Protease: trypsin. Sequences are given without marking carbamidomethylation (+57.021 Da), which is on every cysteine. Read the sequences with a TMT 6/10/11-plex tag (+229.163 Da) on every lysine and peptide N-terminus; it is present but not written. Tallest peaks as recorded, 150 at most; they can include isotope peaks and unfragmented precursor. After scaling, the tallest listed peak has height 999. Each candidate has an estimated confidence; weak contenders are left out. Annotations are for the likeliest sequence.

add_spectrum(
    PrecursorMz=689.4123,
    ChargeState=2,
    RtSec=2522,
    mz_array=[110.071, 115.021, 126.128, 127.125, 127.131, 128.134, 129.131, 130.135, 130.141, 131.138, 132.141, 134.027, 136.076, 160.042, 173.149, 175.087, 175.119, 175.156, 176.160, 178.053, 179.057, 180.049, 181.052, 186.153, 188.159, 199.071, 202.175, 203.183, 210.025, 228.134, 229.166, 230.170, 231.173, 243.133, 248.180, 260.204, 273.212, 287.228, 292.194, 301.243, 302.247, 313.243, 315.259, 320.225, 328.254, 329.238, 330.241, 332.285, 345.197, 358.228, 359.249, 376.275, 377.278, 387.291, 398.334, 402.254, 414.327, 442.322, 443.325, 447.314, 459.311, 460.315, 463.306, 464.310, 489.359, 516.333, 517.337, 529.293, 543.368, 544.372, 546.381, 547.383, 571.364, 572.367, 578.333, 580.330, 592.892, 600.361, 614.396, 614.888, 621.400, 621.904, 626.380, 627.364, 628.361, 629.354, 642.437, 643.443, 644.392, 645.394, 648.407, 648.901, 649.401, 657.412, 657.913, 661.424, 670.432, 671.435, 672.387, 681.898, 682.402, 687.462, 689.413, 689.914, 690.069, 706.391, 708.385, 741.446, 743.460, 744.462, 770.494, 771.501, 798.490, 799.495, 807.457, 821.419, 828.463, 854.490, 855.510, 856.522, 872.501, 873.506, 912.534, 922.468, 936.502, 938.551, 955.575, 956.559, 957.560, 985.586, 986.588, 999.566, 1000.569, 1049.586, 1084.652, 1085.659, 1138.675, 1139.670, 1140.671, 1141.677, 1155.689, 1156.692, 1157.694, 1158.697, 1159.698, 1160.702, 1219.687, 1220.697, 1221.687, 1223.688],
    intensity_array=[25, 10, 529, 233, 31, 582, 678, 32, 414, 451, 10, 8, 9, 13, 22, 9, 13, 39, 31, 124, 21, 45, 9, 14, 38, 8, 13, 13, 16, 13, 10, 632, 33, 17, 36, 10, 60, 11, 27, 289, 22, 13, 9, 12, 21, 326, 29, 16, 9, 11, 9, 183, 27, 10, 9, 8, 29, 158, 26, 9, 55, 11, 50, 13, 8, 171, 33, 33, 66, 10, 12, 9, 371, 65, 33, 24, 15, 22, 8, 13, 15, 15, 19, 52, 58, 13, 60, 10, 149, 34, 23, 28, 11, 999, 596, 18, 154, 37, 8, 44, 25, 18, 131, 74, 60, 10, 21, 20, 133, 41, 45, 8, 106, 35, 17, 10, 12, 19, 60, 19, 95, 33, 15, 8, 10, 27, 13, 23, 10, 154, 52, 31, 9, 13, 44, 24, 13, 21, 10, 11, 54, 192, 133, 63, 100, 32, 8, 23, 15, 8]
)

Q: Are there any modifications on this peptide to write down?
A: Yes, report oxidation on M7.

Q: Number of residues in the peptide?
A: Length: 8 residues.

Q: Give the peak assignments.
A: 376.275 -> y1 +K, 580.330 -> y3 +GM(ox), 708.385 -> y4 +Q, 807.457 -> y5 +V, 936.502 -> y6 +E, 1049.586 -> y7 +L, 329.238 -> b1 +V, 442.322 -> b2 +L, 571.364 -> b3 +E, 670.432 -> b4 +V, 798.490 -> b5 +Q, 855.510 -> b6 +G, 359.249 -> y1-NH3, 459.311 -> y2-CH4SO, 516.333 -> y3-CH4SO, 644.392 -> y4-CH4SO, 743.460 -> y5-CH4SO, 872.501 -> y6-CH4SO, 985.586 -> y7-CH4SO, 938.551 -> b7-CH4SO, 301.243 -> a1, 414.327 -> a2, 543.368 -> a3, 642.437 -> a4, 770.494 -> a5, 657.412 -> parent-CH4SO²⁺, 689.413 -> parent²⁺, 230.170 -> whole tag, 126.128 -> tag reporter, 127.125 -> tag reporter, 127.131 -> tag reporter, 128.134 -> tag reporter, 129.131 -> tag reporter, 130.135 -> tag reporter, 130.141 -> tag reporter, 131.138 -> tag reporter, 132.141 -> tag reporter M+1, 231.173 -> whole tag M+1, 302.247 -> a1 M+1, 330.241 -> b1 M+1, 377.278 -> y1 M+1, 443.325 -> b2 M+1, 460.315 -> y2-CH4SO M+1, 517.337 -> y3-CH4SO M+1, 544.372 -> a3 M+1, 572.367 -> b3 M+1, 643.443 -> a4 M+1, 645.394 -> y4-CH4SO M+1, 657.913 -> parent-CH4SO²⁺ M+1, 671.435 -> b4 M+1, 689.914 -> parent²⁺ M+1, 744.462 -> y5-CH4SO M+1, 771.501 -> a5 M+1, 799.495 -> b5 M+1, 873.506 -> y6-CH4SO M+1, 986.588 -> y7-CH4SO M+1

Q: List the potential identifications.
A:
1. VLEVQGM(ox)K: 0.99

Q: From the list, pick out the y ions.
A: y1, y3, y4, y5, y6 and y7.